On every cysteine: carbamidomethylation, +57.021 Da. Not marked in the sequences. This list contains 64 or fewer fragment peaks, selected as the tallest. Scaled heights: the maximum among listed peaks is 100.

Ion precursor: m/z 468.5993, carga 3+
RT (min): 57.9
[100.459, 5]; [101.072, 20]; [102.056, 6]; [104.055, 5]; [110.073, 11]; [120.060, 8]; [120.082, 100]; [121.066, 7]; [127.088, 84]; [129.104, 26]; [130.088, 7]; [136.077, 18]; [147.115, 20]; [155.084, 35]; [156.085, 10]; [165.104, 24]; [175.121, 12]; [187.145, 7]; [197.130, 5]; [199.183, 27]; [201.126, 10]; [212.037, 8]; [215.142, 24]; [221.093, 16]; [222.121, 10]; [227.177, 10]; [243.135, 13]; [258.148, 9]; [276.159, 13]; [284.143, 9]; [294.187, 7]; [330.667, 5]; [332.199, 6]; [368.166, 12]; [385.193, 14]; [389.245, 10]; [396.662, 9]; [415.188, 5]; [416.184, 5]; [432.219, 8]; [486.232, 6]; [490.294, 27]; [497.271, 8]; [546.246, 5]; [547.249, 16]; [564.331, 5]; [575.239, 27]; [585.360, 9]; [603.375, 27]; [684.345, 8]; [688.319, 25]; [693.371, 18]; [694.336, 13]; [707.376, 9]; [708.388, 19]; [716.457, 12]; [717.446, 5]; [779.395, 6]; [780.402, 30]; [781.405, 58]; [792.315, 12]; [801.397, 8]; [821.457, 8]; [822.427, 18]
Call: DSKDEILLTLEK (very high)
Chemical formula: C61H106N14O23; Monoisotopic mass: 1402.7555 Da; Error: +14.6 ppm; Explained intensity: 21%; Bonds covered: 7 of 11; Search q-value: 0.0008; Protein: Mitochondrial-processing peptidase subunit alpha (PMPCA, Q10713); Location: 124-135; Organism: Homo sapiens; Precursor neutral mass: 1402.776 Da
Annotation:
ion	m/z
y4	490.294
y5	603.375
b5	575.239
y1-H2O	129.104
b6	688.319
y1	147.115
y2	276.159
y6	716.457
y3	389.245
y2-H2O	258.148
y5-H2O	585.360
y1-NH3	130.088
E immonium	102.056

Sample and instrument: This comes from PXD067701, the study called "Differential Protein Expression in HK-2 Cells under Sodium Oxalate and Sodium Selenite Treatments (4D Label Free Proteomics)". The sample was obtained from Homo sapiens. Peptides were produced with trypsin as the protease. Precursors were fragmented using HCD; instrument: Q Exactive.